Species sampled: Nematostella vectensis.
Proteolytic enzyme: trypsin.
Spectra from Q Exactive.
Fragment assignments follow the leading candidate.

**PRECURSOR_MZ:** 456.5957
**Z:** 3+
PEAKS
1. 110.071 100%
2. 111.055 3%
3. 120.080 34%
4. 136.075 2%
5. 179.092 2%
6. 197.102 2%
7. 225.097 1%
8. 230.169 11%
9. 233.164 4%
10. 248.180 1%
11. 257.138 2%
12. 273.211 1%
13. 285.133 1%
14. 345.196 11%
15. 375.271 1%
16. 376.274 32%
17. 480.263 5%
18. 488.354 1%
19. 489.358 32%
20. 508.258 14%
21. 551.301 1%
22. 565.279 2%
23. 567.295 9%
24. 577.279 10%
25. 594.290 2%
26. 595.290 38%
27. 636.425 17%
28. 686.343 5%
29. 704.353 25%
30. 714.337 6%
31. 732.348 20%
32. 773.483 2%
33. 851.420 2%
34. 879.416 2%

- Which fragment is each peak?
  m/z 110.071: imm H
m/z 120.080: imm F
m/z 136.075: imm Y
m/z 197.102: internal SH-28
m/z 225.097: internal SH
m/z 230.169: tag ion
m/z 257.138: internal HF-28
m/z 285.133: internal HF
m/z 345.196: b1
m/z 376.274: y1
m/z 480.263: a2
m/z 489.358: y2
m/z 508.258: b2
m/z 567.295: a3
m/z 577.279: b3-18
m/z 595.290: b3
m/z 636.425: y3
m/z 704.353: a4
m/z 714.337: b4-18
m/z 732.348: b4
m/z 773.483: y4
m/z 851.420: a5
m/z 879.416: b5

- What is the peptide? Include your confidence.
  #1 (tmt)-DYSHFIK(tmt)	confident, 99%

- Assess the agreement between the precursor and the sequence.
  The error is +0.1 ppm relative to the theoretical m/z of 456.5956.

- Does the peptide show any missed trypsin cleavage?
  None.